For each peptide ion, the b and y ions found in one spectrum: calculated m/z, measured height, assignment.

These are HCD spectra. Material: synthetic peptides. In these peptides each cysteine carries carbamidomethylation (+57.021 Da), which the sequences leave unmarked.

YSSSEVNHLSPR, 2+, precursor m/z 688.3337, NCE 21
(175.119,6) (y1)
(251.103,15) (b2)
(272.172,49) (y2)
(359.204,87) (y3)
(472.288,33) (y4)
(519.770,19) (y9^2)
(554.209,14) (b5)
(563.286,100) (y10^2)
(606.802,47) (y11^2)
(609.347,29) (y5)
(653.278,17) (b6)
(723.390,59) (y6)
(767.321,13) (b7)
(822.458,49) (y7)
(904.380,21) (b8)
(951.501,19) (y8)
(1017.464,59) (b9)
(1038.533,11) (y9)
(1104.496,31) (b10)
(1125.565,26) (y10)
(1212.597,4) (y11)

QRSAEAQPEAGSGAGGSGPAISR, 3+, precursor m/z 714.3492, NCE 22
(262.151,24) (y2)
(375.235,5) (y3)
(386.191,9) (b7^2)
(465.244,9) (y11^2)
(499.239,18) (b9^2)
(508.760,6) (y12^2)
(534.757,20) (b10^2)
(537.270,16) (y13^2)
(543.325,14) (y5)
(563.268,19) (b11^2)
(572.279,9) (b5)
(572.789,8) (y14^2)
(600.346,20) (y6)
(606.784,26) (b12^2)
(635.295,27) (b13^2)
(643.316,9) (b6)
(670.813,69) (b14^2)
(685.837,83) (y16^2)
(687.378,17) (y7)
(699.324,32) (b15^2)
(727.835,18) (b16^2)
(744.400,29) (y8)
(749.866,7) (y17^2)
(771.374,100) (b7)
(799.861,7) (b18^2)
(801.421,86) (y9)
(872.458,18) (y10)
(929.480,27) (y11)
(940.448,22) (b21^2)
(997.470,10) (b9)
(1016.512,10) (y12)
(1068.507,18) (b10)
(1073.533,24) (y13)
(1144.571,8) (y14)

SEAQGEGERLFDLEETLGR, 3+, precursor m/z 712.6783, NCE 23
(175.119,9) (y1)
(217.082,59) (b2)
(232.140,9) (y2)
(288.119,21) (b3)
(345.224,3) (y3)
(416.178,14) (b4)
(446.272,8) (y4)
(472.707,6) (b9^2)
(473.199,4) (b5)
(540.272,6) (y9^2)
(575.315,17) (y5)
(602.242,4) (b6)
(602.783,11) (b11^2)
(660.297,17) (b12^2)
(704.357,39) (y6)
(716.839,7) (b13^2)
(739.386,7) (y12^2)
(767.897,30) (y13^2)
(781.360,12) (b14^2)
(817.441,8) (y7)
(832.418,18) (y14^2)
(860.929,100) (y15^2)
(924.958,39) (y16^2)
(932.468,20) (y8)
(960.477,81) (y17^2)
(1079.537,8) (y9)

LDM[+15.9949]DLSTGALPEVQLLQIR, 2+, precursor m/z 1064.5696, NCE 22
(175.119,4) (y1)
(288.203,6) (y2)
(376.154,2) (b3)
(416.262,9) (y3)
(491.181,6) (b4)
(529.346,7) (y4)
(604.265,12) (b5)
(642.430,4) (y5)
(691.297,6) (b6)
(770.488,7) (y6)
(792.344,4) (b7)
(849.366,3) (b8)
(869.557,3) (y7)
(920.403,17) (b9)
(950.514,3) (y17^2)
(1033.487,42) (b10)
(1095.652,100) (y9)
(1208.736,23) (y10)
(1259.582,1) (b12)
(1279.773,7) (y11)
(1336.795,19) (y12)
(1358.651,3) (b13)
(1437.842,13) (y13)
(1524.874,15) (y14)
(1599.793,4) (b15)
(1712.878,3) (b16)
(1840.936,3) (b17)
(1954.020,1) (b18)